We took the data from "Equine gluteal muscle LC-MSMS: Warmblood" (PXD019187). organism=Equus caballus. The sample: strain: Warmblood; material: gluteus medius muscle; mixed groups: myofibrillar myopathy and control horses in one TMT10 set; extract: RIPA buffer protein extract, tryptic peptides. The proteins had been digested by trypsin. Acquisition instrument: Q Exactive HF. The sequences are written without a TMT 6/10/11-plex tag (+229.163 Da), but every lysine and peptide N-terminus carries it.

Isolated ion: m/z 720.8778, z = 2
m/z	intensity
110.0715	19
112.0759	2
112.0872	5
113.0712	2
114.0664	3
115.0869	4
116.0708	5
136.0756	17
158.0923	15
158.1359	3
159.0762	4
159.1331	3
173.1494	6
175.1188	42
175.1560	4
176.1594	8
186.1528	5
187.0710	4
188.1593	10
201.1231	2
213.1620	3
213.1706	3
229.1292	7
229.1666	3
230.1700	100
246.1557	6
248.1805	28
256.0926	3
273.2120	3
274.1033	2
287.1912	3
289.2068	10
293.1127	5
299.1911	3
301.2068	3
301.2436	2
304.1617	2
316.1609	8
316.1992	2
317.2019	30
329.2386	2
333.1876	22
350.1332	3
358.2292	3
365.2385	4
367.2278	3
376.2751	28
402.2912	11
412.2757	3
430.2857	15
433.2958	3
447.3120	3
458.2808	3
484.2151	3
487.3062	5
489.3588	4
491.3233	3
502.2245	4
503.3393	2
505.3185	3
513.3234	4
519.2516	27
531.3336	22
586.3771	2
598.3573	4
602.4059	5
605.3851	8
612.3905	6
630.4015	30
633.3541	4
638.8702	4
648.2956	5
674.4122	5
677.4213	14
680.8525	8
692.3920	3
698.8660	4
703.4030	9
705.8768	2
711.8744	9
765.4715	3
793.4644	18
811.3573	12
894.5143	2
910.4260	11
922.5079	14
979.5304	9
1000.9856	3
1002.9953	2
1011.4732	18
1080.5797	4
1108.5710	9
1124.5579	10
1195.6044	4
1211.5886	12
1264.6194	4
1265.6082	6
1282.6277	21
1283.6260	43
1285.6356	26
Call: SITVYEGESAR
How sure: 99%
Elemental formula: C59[13C]4H102N15[15N]O22; Monoisotopic mass: 1439.7459 Da; Mass error: -3.4 ppm; From protein: Titin (TTN, A0A5F5PKC5); Location: 33463-33473; Taxon: Equus caballus
Fragment annotation: 112.0872 is imm R-NH3, 136.0756 is imm Y, 158.0923 is y_1-NH3, 159.0762 is int(SA), 175.1188 is y_1, 187.0710 is int(EG), 201.1231 is int(TV), 229.1292 is y_2-NH3, 230.1700 is tag ion, 246.1557 is y_2, 256.0926 is int(GES-H2O), 274.1033 is int(GES), 289.2068 is a_1, 293.1127 is int(YE), 316.1609 is y_3-NH3, 317.2019 is b_1, 333.1876 is y_3, 350.1332 is int(YEG), 402.2912 is a_2, 412.2757 is b_2-H2O, 430.2857 is b_2, 502.2245 is y_5-NH3, 503.3393 is a_3, 513.3234 is b_3-H2O, 519.2516 is y_5, 531.3336 is b_3, 602.4059 is a_4, 612.3905 is b_4-H2O, 630.4015 is b_4, 648.2956 is y_6, 711.8744 is precursor-H2O++, 765.4715 is a_5, 793.4644 is b_5, 811.3573 is y_7, 894.5143 is a_6, 910.4260 is y_8, 922.5079 is b_6, 979.5304 is b_7, 1011.4732 is y_9, 1080.5797 is a_8, 1108.5710 is b_8, 1124.5579 is y_10, 1195.6044 is b_9